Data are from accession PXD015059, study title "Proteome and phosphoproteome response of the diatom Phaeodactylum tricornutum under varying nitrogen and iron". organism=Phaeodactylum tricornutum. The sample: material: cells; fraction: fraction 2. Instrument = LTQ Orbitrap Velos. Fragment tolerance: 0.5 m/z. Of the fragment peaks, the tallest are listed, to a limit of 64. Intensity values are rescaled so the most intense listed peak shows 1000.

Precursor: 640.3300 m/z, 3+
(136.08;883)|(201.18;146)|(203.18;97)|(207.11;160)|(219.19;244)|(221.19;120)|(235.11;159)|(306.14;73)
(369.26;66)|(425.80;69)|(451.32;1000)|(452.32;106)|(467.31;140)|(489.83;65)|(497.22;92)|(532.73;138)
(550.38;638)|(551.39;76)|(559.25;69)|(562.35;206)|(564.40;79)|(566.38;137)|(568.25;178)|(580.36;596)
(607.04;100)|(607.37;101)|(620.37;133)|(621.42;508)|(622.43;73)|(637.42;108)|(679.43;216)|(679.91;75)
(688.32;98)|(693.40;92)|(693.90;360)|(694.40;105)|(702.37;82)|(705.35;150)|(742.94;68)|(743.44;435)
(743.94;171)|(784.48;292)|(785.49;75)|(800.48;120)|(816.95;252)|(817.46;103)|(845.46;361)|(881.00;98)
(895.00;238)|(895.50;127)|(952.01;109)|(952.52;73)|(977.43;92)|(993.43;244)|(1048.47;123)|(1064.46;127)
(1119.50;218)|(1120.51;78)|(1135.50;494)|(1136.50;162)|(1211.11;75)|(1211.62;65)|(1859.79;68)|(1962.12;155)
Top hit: [iTRAQ8plex]-EEGDELSAGFEK[iTRAQ8plex] (confidence 99%)
Modifications: an iTRAQ 8-plex tag on the N-terminus and an iTRAQ 8-plex tag on K12
Error: -5.2 ppm
Matched intensity: 34%
Bonds covered: 7 of 11
Precursor neutral mass: 1917.968 Da
Order not fixed by the main ion series: E2-G3, D4-L6, G9-F10
Fragment ions: 451.32 -> y1 | 452.32 -> y1 13C | 532.73 -> b7++ | 559.25 -> b8-H2O++ | 562.35 -> y2-H2O | 568.25 -> b8++ | 580.36 -> y2 | 620.37 -> b3 | 743.44 -> y11++ | 784.48 -> y4 | 785.49 -> y4 13C | 977.43 -> b6 | 1064.46 -> b7 | 1135.50 -> b8 | 1136.50 -> b8 13C